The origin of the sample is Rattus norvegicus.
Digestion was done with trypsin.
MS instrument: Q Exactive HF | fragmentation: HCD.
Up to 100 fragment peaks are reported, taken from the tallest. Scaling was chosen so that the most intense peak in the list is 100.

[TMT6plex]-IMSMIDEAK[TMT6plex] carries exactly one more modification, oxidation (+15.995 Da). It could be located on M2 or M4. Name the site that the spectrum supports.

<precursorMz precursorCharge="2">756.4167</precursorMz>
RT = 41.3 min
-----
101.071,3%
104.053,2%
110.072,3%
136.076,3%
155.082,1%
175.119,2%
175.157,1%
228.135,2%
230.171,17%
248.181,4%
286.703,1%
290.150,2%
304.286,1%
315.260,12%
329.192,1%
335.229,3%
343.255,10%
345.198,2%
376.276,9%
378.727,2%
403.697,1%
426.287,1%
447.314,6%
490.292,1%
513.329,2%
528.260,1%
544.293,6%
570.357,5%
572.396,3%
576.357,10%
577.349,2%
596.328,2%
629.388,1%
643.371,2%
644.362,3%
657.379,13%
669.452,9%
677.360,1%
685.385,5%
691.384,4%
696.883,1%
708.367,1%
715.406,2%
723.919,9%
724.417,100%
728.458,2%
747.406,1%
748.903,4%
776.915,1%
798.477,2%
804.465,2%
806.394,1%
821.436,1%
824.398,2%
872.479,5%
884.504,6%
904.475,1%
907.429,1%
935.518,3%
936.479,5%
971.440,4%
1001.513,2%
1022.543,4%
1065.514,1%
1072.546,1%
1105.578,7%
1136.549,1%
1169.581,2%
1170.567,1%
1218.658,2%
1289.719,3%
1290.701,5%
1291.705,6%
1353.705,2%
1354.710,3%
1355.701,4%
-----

Modified at M2: [TMT6plex]-IM[Oxidation]SMIDEAK[TMT6plex]. Judged by b2+ at 490.292, y6+ at 935.518 and y7+ at 1022.543, the fit is to M2 and not to M4.

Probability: 0.99
Fragment matches:
- y1+, 376.276
- y2+, 447.314
- y3+, 576.357
- y4+, 691.384
- y5+, 804.465
- y6+, 935.518
- y7+, 1022.543
- y8+, 1169.581
- b1+, 343.255
- b2+, 490.292
- b4+, 708.367
- b5+, 821.436
- b6+, 936.479
- b7+, 1065.514
- b8+, 1136.549
- y8-CH4SO+, 1105.578
- b4-CH4SO+, 644.362
- b6-CH4SO+, 872.479
- b7-CH4SO+, 1001.513
- a1+, 315.260
- prec-CH4SO++, 724.417
- prec-H2O++, 747.406
- immonium M, 104.053
- cleaved tag, 230.171